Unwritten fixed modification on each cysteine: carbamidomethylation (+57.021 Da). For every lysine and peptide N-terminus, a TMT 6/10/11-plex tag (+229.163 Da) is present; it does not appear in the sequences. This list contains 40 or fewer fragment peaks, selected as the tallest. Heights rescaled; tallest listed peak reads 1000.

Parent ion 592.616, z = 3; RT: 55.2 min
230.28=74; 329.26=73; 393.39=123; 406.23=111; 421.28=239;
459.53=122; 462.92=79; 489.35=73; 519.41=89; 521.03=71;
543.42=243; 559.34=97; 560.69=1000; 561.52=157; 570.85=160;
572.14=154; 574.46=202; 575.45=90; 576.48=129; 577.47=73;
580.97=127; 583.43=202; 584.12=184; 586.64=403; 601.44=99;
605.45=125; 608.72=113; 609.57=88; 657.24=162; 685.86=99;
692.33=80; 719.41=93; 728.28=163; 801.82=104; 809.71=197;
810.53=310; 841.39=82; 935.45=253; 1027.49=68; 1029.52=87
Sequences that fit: {"YPDNTDLANHACR": 0.99}
Chemical formula: C71[13C]4H115N22[15N]O25S
Intensity explained: 48%
Bond coverage: 9 of 12
Species: Paratrimastix pyriformis
Order not shown by the fragments: P2-D3, T5-D6, A11-C12
Interpreted peaks:
y3	406.23
y4	543.42
y5	657.24
y5++	329.26
y6	728.28
y7	841.39
y7++	421.28
y12++	692.33
b1	393.39
b3	605.45
b4	719.41
b6	935.45
b8++	560.69
b10++	685.86
b12++	801.82
b6-H2O++	459.53

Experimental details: The origin of the sample is Paratrimastix pyriformis. Sample conditions: material: cells; tmt channels: differential centrifugation subcellular fractions (LOPIT). The digest was prepared with trypsin. Instrument: Orbitrap Fusion; fragmentation: CID. Fragment m/z values are accurate only to about 0.5.